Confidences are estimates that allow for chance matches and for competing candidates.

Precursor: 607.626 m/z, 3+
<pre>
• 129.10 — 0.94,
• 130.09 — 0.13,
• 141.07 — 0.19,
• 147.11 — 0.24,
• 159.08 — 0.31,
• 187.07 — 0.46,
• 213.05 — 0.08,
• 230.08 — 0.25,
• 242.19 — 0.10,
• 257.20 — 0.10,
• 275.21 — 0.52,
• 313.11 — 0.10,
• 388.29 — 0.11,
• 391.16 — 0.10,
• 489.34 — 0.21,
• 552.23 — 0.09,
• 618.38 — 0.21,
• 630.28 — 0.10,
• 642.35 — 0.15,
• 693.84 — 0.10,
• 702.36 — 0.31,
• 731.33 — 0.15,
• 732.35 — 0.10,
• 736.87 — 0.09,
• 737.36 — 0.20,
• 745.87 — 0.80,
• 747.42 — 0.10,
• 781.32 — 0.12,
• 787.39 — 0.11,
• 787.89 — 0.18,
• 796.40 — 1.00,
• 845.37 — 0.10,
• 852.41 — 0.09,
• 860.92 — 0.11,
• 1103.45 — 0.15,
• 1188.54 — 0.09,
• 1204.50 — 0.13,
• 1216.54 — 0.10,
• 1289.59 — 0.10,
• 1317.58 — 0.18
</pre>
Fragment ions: 147.11 y1, 275.21 y2, 388.29 y3, 489.34 y4, 618.38 y5, 747.42 y6, 702.36 y12(2+), 745.87 y13(2+), 796.40 y14(2+), 860.92 y15(2+), 230.08 b2, 845.37 b8, 129.10 y1-18, 130.09 y1-17, 257.20 y2-18, 693.84 y12-17(2+), 736.87 y13-18(2+), 737.36 y13-17(2+), 787.39 y14-18(2+), 787.89 y14-17(2+), 313.11 b3-18, 242.19 internal IK
Peptide: (+43.01)-GETSGRVDDNEETIKK (confidence 0.99)
Modifications: carbamylation on the N-terminus
Elemental formula: C72H121N23O32
Measured neutral mass: 1819.856 Da

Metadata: The biological source of the sample is Homo sapiens. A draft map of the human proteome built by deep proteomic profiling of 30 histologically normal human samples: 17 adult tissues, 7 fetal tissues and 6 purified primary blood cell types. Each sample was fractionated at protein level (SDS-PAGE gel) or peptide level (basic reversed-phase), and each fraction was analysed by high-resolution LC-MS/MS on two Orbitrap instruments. Experimental condition: clinical group: histologically normal; time: fetal; material: testis; extract: basic reversed-phase peptide fractionation; method: basic reversed-phase fractionation, LTQ Orbitrap Elite; fraction: 14. The digestion used trypsin. Fragmentation mode: HCD.